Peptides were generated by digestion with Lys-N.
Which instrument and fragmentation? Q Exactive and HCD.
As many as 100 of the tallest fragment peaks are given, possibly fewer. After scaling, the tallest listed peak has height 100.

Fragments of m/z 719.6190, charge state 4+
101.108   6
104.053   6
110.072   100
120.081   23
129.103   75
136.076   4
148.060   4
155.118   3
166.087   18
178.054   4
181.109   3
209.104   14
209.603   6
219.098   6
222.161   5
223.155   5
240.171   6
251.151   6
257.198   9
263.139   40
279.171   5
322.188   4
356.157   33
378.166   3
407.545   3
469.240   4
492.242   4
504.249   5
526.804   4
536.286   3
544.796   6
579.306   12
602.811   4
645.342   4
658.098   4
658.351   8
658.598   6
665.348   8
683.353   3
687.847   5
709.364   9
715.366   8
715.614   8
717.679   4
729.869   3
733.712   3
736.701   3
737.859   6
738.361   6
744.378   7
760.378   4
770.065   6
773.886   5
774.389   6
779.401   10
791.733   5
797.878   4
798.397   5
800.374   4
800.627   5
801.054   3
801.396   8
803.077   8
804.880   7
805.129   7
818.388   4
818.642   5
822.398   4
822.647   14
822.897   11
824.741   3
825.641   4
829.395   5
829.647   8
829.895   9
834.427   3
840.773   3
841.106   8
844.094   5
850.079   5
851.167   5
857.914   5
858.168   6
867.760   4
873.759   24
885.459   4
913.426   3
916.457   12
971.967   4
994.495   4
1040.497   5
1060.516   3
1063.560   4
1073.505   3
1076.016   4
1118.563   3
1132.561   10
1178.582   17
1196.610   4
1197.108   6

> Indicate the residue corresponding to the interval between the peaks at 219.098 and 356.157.
The observed gap, 137.059, agrees with the residue mass of histidine (H), 137.059.

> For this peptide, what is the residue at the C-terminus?
Glutamate [E].

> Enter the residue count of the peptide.
Residues: 25.

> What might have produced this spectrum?
KKAAMDTQRLADEVRVEQEHALHAE, 99%

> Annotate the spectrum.
148.060 → y(1)+
219.098 → y(2)+
356.157 → y(3)+
469.240 → y(4)+
709.364 → y(12)++
773.886 → y(13)++
744.378 → y(19)+++
850.079 → y(22)+++
873.759 → y(23)+++
916.457 → y(24)+++
257.198 → b(2)+
129.103 → b(2)++
645.342 → b(6)+
665.348 → b(12)++
729.869 → b(13)++
779.401 → b(14)++
733.712 → b(19)+++
803.077 → b(21)+++
840.773 → b(22)+++
822.398 → y(14)-H2O++
857.914 → y(15)-H2O++
240.171 → b(2)-NH3+
101.108 → a(1)+
715.366 → prec-NH3++++
181.109 → HA-CO internal
209.104 → HA internal
223.155 → LH-CO internal
251.151 → LH internal
322.188 → HAL internal
104.053 → Imm-M
110.072 → Imm-H
715.614 → prec-NH3++++ iso1
774.389 → y(13)++ iso1
841.106 → b(22)+++ iso1

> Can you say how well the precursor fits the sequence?
The error is +2.2 ppm, given a calculated m/z of 719.6174.

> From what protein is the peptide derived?
Myosin heavy chain (BOX15_Mlig030327g1, A0A267EE99), residues 1753 to 1777; the same sequence is also encoded elsewhere (other genes: 2).